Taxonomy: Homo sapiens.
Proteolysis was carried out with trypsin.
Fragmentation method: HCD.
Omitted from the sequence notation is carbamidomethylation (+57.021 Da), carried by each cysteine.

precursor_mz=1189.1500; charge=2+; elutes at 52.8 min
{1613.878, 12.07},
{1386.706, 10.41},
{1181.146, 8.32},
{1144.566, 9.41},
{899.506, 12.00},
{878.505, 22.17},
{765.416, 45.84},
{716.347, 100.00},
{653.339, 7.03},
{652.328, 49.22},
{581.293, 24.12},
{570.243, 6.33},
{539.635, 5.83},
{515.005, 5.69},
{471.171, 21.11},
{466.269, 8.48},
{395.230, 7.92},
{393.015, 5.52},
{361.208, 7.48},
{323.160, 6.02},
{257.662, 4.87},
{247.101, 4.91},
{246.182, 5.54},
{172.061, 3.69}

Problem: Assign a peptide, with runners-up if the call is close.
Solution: {"(-17.03)-QVALADAILINKTDLVPEEDVK": 0.99}

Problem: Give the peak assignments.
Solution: 246.182 (y2), 361.208 (y3), 716.347 (y6), 1144.566 (y10), 1386.706 (y12), 395.230 (b4), 466.269 (b5), 581.293 (b6), 652.328 (b7), 765.416 (b8), 878.505 (b9), 471.171 (int PEED), 570.243 (int PEEDV)

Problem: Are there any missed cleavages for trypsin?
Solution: 1 altogether: after K12.